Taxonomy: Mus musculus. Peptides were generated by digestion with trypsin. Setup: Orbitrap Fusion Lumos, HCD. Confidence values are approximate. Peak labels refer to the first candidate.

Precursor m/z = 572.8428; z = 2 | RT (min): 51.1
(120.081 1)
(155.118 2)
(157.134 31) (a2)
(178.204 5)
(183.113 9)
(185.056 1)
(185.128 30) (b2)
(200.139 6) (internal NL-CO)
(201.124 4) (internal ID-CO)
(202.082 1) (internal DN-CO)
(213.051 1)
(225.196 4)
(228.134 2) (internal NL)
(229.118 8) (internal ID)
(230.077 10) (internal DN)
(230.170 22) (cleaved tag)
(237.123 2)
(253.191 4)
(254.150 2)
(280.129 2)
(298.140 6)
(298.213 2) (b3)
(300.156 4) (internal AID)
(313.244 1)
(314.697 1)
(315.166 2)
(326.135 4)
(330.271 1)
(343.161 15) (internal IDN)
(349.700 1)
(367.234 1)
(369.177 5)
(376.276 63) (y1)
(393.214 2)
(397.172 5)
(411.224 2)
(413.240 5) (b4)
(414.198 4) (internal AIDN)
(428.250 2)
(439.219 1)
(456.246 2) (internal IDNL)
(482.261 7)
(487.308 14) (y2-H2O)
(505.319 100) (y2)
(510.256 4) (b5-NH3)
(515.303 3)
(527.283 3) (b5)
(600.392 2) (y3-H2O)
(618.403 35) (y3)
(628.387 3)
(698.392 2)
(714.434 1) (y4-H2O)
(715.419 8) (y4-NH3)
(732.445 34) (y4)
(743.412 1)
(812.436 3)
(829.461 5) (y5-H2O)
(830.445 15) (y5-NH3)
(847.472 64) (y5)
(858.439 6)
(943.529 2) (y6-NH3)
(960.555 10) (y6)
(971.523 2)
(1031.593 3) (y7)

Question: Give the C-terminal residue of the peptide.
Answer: K = lysine.

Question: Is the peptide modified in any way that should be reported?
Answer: Yes. Mods: a TMT 6/10/11-plex tag on K8.

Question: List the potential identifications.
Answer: LAIDNLEK(+229.16)
Est. probability: 0.99